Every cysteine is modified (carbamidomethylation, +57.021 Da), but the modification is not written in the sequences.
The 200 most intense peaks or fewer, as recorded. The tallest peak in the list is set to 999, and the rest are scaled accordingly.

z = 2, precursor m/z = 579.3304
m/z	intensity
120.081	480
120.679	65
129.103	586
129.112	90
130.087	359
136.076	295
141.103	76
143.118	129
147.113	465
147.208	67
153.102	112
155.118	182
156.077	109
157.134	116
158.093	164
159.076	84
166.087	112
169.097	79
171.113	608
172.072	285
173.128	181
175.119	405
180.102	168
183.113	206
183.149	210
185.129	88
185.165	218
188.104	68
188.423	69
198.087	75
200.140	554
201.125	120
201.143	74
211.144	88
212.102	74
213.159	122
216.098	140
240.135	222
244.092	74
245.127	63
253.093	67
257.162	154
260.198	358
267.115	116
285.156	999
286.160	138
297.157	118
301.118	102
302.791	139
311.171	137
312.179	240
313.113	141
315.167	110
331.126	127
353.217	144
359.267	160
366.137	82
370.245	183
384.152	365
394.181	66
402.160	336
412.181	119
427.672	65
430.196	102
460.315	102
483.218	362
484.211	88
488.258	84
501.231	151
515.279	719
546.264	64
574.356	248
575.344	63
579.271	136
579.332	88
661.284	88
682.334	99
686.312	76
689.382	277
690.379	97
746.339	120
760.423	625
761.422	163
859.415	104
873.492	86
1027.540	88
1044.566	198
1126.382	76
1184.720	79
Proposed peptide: IGNIADNTVIK, very high
Formula: C50H88N14O17
Explained intensity: 41%
Cleavages seen: 10 of 10
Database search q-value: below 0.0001
Source protein: Fructose-6-phosphate aldolase (fsaA, B4EY29)
Residues: 75-85
Species: Proteus mirabilis
Neutral mass: 1156.646 Da
Order taken from the database: none
Identified fragments:
b3: 285.156
y7: 760.423
b2: 171.113
y1-H2O: 129.103
y1: 147.113
y1-NH3: 130.087
y2: 260.198
int(ADNT): 402.160
y6: 689.382
y5: 574.356
y10: 1044.566
y7 iso1: 761.422
y3: 359.267
a3: 257.162
int(DNT-H2O): 313.113
b3 iso1: 286.160
a2: 143.118
int(DNT): 331.126
int(NTV-H2O): 297.157
b2-H2O: 153.102
int(NTV): 315.167
int(DNTV): 430.196
y4: 460.315
precursor^2+: 579.332
y10-NH3: 1027.540

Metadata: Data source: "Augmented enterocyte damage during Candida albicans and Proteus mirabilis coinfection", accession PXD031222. Organisms in this study: Candida albicans and Proteus mirabilis HI4320. Conditions of this sample: strain: HI4320; medium: KBM cell culture medium; treatment: none (unconditioned medium); time: 5 h. Proteins were digested with trypsin. The instrument used was Q Exactive HF.